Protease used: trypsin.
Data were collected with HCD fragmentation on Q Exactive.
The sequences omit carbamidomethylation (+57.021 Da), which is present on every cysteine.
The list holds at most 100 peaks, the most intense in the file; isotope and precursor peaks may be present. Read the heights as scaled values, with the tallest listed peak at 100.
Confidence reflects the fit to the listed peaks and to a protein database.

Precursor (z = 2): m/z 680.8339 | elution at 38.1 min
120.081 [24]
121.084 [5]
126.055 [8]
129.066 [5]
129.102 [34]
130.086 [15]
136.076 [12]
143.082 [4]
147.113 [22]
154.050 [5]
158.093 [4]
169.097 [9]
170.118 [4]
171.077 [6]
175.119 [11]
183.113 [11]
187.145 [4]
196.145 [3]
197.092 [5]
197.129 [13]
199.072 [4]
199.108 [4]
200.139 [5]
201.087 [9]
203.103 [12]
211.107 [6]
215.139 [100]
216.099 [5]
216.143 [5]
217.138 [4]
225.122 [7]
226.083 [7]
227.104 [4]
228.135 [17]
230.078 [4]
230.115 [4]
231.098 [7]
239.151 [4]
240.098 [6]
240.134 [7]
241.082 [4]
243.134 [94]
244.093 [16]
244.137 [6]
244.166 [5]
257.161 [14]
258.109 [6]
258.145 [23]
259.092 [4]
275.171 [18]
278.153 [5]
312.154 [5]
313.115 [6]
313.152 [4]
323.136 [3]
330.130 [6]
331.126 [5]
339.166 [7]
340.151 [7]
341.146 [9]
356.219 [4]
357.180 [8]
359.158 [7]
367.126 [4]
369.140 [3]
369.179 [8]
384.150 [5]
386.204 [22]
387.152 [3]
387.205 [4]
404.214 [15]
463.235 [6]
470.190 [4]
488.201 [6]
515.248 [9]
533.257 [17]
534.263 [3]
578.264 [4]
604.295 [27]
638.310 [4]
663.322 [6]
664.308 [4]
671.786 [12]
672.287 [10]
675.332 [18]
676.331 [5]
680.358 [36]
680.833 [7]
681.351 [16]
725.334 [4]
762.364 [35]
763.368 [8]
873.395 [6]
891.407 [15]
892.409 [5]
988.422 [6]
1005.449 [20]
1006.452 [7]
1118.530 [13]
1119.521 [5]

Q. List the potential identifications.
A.
1. LELNESAAEEQK | 0.99

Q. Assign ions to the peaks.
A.
a2	215.139
b2	243.134
y7	762.364
y1-H2O	129.102
y5	604.295
y2-NH3	258.145
y3-H2O	386.204
y1	147.113
y9	1005.449
y6	675.332
y2	275.171
y4	533.257
internal LN	228.135
internal NE	244.093
y8	891.407
y1-NH3	130.086
y3	404.214
y2-H2O	257.161
y10	1118.530
internal AE	201.087
y4-H2O	515.248
internal ELN	357.180
y7 isotope	763.368
internal ELN-H2O	339.166
internal NE-H2O	226.083
b2-H2O	225.122
internal EE-CO	231.098
prec++	680.833
y9 isotope	1006.452
internal ESAA	359.158
b2 isotope	244.137
internal AEE	330.130
internal EQ	258.109
y8-H2O	873.395
y9-NH3	988.422
internal EQ-H2O	240.098
internal NES-H2O	313.115
internal NE-CO	216.099
y6 isotope	676.331
y8 isotope	892.409
a2 isotope	216.143
internal NES	331.126
internal LN-CO	200.139
internal EE-H2O	241.082
internal EE	259.092
internal SAA	230.115
internal AA	143.082
y3-H2O isotope	387.205
b3	356.219
y4 isotope	534.263
internal EEQ	387.152
internal EEQ-H2O	369.140

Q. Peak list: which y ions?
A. y1, y2, y3, y4, y5, y6, y7, y8, y9 and y10.

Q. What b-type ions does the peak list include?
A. b2 and b3.

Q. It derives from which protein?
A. Conserved domain protein (TDE_1460, Q73MP8), residues 728 to 739.